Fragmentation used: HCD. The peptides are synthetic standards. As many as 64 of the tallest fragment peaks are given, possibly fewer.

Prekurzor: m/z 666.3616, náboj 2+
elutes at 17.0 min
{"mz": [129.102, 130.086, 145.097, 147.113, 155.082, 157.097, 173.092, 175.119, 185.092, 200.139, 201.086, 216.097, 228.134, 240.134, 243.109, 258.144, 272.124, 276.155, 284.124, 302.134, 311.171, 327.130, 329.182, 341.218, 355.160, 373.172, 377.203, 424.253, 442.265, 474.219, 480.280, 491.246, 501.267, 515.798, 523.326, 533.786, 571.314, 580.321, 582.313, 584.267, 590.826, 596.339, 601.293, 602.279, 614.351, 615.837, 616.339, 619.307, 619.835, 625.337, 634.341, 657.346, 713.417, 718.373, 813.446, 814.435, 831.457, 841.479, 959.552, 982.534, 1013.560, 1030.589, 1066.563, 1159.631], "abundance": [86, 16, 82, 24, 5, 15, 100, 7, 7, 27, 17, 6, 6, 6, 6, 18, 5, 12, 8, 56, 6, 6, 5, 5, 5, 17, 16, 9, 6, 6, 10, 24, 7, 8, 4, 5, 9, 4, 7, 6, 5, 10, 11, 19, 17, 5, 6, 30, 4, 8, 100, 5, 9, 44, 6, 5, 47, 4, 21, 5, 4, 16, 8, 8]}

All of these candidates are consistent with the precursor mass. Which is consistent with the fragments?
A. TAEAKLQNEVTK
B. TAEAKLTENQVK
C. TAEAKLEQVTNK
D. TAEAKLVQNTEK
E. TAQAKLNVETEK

Answer: D
b and y ions matched: 15 for A, 15 for B, 15 for C, 21 for D and 7 for E.

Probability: 0.99
Fragment annotation: 173.092 (b2), 129.102 (y1-H2O), 145.097 (a2), 302.134 (b3), 831.457 (y7), 718.373 (y6), 619.307 (y5), 200.139 (internal AK), 147.113 (y1), 491.246 (y4), 959.552 (y8), 602.279 (y5-NH3), 258.144 (y2-H2O), 373.172 (b4), 614.351 (b6), 201.086 (internal AE), 377.203 (y3), 130.086 (y1-NH3), 1030.589 (y9), 276.155 (y2), 601.293 (y5-H2O), 480.280 (y8^2+), 596.339 (b6-H2O), 571.314 (y10-H2O^2+), 713.417 (b7), 515.798 (y9^2+), 1159.631 (y10), 284.124 (b3-H2O), 501.267 (b5), 474.219 (y4-NH3), 228.134 (internal VQ), 813.446 (y7-H2O), 243.109 (internal QN), 216.097 (internal NT), 616.339 (y11^2+ isotope), 311.171 (internal EAK-H2O), 442.265 (internal EAKL), 615.837 (y11^2+), 814.435 (y7-NH3), 355.160 (b4-H2O), 329.182 (internal EAK), 155.082 (b2-H2O), 272.124 (internal AEA), 341.218 (internal LVQ), 580.321 (y10^2+), 841.479 (b8), 1013.560 (y9-NH3)